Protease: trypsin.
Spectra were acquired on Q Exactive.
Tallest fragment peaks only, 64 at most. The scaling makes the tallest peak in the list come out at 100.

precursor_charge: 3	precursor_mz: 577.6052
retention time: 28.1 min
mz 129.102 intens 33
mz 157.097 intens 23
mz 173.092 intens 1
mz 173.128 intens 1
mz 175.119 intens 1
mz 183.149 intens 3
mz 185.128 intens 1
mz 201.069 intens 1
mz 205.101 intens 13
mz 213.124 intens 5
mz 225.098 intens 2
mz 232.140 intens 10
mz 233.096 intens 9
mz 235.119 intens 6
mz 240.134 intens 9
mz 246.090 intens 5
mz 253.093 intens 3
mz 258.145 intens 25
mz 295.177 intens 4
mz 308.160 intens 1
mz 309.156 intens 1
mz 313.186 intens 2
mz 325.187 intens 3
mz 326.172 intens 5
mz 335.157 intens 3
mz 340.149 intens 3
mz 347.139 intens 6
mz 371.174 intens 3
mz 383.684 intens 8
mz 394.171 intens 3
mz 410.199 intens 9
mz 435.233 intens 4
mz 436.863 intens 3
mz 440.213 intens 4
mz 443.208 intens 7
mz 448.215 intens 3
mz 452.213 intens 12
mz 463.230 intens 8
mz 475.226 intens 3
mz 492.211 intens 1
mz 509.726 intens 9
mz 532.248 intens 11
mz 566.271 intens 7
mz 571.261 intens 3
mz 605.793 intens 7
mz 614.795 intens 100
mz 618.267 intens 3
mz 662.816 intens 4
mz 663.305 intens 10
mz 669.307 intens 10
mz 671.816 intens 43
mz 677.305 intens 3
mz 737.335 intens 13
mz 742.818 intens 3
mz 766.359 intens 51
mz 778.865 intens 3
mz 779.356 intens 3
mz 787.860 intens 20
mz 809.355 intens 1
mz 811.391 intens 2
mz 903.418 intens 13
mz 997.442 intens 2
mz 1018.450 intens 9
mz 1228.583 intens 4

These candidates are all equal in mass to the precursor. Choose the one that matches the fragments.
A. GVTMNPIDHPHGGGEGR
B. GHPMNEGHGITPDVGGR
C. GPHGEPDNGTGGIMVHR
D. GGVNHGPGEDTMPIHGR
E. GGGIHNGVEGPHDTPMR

A = GVTMNPIDHPHGGGEGR.

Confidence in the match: 99%
Fragment ions:
mz,ion
129.10,a2
157.10,b2
175.12,y1
205.10,internal TM-28
225.10,internal DH-28
232.14,y2
233.10,internal TM
235.12,internal HP
240.13,b3-18
246.09,internal MN
253.09,internal DH
258.15,b3
325.19,internal NPI
326.17,internal PID
335.16,y7^2
347.14,internal TMN
371.17,b4-18
383.68,y8^2
440.21,internal NPID
443.21,y9-18^2
452.21,y9^2
463.23,internal PIDH
475.23,y5
509.73,y10^2
532.25,y6
566.27,y11^2
605.79,y12-18^2
614.80,y12^2
662.82,y13-18^2
663.31,y13-17^2
669.31,y7
671.82,y13^2
677.31,b14-17^2
737.34,y14^2
766.36,y8
787.86,y15^2
903.42,y9
1018.45,y10
1228.58,y12